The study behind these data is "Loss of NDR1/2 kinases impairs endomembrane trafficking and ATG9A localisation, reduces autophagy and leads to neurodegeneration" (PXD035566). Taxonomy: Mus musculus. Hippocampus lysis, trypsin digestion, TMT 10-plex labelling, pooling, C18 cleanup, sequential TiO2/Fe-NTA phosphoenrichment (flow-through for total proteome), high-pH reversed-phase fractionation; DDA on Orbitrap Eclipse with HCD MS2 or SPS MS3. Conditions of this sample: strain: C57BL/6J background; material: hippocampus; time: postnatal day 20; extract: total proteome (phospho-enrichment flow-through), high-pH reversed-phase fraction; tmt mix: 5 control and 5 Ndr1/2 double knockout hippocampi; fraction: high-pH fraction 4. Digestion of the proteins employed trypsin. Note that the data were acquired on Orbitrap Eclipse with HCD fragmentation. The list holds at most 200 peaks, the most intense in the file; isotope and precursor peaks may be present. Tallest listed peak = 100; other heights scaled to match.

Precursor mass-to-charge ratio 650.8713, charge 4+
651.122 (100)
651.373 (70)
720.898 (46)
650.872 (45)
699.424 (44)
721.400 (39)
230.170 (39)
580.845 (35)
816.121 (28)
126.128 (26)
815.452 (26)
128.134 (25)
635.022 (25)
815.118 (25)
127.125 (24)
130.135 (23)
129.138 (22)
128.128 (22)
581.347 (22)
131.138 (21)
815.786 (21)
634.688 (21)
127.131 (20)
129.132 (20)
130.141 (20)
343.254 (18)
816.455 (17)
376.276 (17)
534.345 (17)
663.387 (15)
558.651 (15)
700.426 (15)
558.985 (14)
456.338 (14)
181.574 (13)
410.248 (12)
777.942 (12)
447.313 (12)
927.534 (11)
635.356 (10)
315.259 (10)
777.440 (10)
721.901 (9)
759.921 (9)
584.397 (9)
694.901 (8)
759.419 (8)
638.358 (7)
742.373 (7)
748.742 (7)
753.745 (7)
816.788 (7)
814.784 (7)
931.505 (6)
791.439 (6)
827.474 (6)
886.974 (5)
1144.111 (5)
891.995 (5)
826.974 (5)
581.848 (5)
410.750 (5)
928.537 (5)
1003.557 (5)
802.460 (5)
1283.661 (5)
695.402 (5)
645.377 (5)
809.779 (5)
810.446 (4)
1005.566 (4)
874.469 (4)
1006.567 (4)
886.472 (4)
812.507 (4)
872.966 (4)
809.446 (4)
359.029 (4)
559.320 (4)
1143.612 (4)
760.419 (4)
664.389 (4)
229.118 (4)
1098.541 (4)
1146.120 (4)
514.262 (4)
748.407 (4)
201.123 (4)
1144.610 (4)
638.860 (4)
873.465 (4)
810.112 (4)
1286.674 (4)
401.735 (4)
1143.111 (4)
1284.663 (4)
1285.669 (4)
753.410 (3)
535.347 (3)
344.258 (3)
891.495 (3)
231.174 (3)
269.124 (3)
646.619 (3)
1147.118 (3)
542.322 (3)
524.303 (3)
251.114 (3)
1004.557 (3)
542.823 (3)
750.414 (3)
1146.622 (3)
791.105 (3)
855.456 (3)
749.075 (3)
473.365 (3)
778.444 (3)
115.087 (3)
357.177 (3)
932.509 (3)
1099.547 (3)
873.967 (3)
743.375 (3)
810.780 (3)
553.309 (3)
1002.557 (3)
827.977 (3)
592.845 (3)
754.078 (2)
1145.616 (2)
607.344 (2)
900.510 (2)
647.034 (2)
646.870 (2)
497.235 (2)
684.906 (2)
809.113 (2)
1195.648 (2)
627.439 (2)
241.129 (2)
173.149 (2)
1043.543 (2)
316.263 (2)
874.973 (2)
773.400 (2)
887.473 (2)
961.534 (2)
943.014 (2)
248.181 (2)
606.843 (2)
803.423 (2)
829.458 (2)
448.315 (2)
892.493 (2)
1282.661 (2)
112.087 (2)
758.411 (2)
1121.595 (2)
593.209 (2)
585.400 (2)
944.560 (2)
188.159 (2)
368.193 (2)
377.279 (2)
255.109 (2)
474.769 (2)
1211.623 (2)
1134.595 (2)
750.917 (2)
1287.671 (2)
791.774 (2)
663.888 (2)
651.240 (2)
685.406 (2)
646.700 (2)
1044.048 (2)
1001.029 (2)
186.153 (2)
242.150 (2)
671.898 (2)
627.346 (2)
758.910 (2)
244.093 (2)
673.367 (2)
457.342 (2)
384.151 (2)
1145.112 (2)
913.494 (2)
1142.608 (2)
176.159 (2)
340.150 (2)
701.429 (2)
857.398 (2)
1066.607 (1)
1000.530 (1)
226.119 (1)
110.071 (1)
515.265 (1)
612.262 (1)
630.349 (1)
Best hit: [TMT6plex]-ILQDIDRELDLVERESAK[TMT6plex] 99%
Mods: a TMT 6/10/11-plex tag on the N-terminus and a TMT 6/10/11-plex tag on K18
Precursor error: -1.0 ppm
Explained intensity: 75%
Backbone bonds with an ion: 17 of 17
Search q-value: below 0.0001
Taxon: Mus musculus
Measured neutral mass: 2599.456 Da
Assigned peaks:
y1 376.28
y2 447.31
y3 534.35
y4 663.39
y5++ 410.25
y6++ 474.77
y7++ 524.30
y8++ 580.85
y9++ 638.36
y10++ 694.90
y11++ 759.42
y12+++ 558.65
y14+++ 634.69
y17+++ 753.41
b1 343.25
b2 456.34
b3 584.40
b4 699.42
b5 812.51
b6 927.53
b7++ 542.32
b8++ 606.84
b10++ 720.90
b11++ 777.44
b12++ 826.97
b13++ 891.50
b14+++ 646.70
y4-H2O 645.38
y5-NH3 802.46
y5-NH3++ 401.74
y6-NH3 931.51
y11-H2O++ 750.41
y13-NH3++ 886.47
y14-NH3++ 943.01
y15-NH3++ 1000.53
b7-NH3 1066.61
b8-NH3 1195.65
a1 315.26
parent-NH3++++ 646.62
parent++++ 650.87
int DI-CO 201.12
int DI 229.12
int LQ 242.15
int QD 244.09
int LQD 357.18
int IDRE 514.26
imm R-NH3 112.09
tag ion 230.17
reporter ion 126.13
reporter ion 127.13
reporter ion 127.13
reporter ion 128.13
reporter ion 128.13
reporter ion 129.13
reporter ion 129.14
reporter ion 130.14
reporter ion 130.14
reporter ion 131.14
tag ion 13C 231.17
a1 13C 316.26
b1 13C 344.26
y1 13C 377.28
y5++ 13C 410.75
y2 13C 448.32
b2 13C 457.34
int IDRE 13C 515.27
y3 13C 535.35
b7++ 13C 542.82
y12+++ 13C 558.99
y12+++ 13C2 559.32
y8++ 13C 581.35
y8++ 13C2 581.85
b3 13C 585.40
b8++ 13C 607.34
y14+++ 13C 635.02
y14+++ 13C2 635.36
y9++ 13C 638.86
parent-NH3++++ 13C 646.87
b14+++ 13C 647.03
parent++++ 13C 651.12
parent++++ 13C2 651.37
y4 13C 664.39
y10++ 13C 695.40
b4 13C 700.43
b4 13C2 701.43
b10++ 13C 721.40
b10++ 13C2 721.90
y11-H2O++ 13C 750.92
y17+++ 13C 753.75
y17+++ 13C2 754.08
y11++ 13C 759.92
y11++ 13C2 760.42
b11++ 13C 777.94
b11++ 13C2 778.44
b12++ 13C 827.47
b12++ 13C2 827.98
y13-NH3++ 13C 886.97
y13-NH3++ 13C2 887.47
b13++ 13C 892.00
b13++ 13C2 892.49
b6 13C 928.54
y6-NH3 13C 932.51
y15-NH3++ 13C 1001.03